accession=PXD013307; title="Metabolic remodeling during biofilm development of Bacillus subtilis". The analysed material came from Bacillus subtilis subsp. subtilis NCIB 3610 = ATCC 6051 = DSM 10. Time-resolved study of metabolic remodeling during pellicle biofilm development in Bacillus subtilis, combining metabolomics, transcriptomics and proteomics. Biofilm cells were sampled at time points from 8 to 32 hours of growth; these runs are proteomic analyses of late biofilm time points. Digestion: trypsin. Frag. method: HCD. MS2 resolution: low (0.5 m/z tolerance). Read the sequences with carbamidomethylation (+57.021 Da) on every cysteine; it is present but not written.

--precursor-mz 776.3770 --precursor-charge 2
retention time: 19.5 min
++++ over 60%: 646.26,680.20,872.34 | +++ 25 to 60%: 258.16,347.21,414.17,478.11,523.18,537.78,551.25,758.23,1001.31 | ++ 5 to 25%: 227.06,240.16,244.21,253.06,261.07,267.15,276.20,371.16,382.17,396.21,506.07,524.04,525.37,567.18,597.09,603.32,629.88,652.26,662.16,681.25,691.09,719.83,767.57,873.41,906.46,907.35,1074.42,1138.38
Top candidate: LGKDHEPEPAMAEK, 0.99
Modifications: none
Error: -0.3 ppm
Share of listed intensity explained: 79%
Protein: Dipeptide-binding protein DppE (dppE, P26906)
Position in protein: 81-94
Organism: Bacillus subtilis
Ion assignments:
y2-18	258.16
y2	276.20
y3	347.21
b4-18	396.21
b4	414.17
y4	478.11
a5	523.18
b10^2+	537.78
b5	551.25
b11^2+	603.32
y6	646.26
a6	652.26
b6-18	662.16
b6	680.20
b6 M+1	681.25
y13^2+	719.83
y7-17	758.23
p-18^2+	767.57
y8	872.34
y8 M+1	873.41
b8	906.46
b8 M+1	907.35
y9	1001.31
b10	1074.42
y10	1138.38